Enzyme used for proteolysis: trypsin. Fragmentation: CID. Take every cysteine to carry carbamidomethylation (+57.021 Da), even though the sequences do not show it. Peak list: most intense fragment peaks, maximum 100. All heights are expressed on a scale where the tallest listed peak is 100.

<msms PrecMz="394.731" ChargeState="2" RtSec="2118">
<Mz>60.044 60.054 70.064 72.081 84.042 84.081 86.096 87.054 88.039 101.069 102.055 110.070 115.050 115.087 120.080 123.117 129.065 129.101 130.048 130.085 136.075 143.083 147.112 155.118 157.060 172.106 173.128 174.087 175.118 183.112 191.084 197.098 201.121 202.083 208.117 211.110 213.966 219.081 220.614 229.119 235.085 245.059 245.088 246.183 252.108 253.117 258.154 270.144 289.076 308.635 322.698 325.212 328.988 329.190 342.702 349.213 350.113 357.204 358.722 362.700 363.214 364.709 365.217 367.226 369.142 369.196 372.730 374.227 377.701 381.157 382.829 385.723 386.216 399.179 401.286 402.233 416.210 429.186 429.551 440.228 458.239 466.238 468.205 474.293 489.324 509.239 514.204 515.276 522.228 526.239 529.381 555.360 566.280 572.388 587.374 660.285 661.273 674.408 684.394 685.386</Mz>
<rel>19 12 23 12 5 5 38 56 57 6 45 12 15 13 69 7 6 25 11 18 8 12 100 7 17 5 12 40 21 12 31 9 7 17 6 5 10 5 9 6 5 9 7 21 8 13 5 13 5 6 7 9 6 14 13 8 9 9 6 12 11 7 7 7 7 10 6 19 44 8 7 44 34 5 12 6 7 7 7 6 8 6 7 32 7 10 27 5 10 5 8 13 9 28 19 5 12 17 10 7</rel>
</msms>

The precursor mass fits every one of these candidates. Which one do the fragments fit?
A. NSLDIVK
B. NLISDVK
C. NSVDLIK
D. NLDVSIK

Choice A, NSLDIVK. b and y ions matched: 6 for A, 3 for B, 4 for C and 2 for D.

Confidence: very high, 99%
Assignments:
imm(S)	60.044
imm(V)	72.081
imm(K-NH3)	84.081
imm(L/I)	86.096
a1	87.054
imm(D)	88.039
y1-H2O	129.101
y1-NH3	130.085
y1	147.112
a2	174.087
b2	202.083
y2	246.183
y6-NH3^2	329.190
parent-H2O^2	385.723
parent-NH3^2	386.216
y4	474.293
y5	587.374
y6	674.408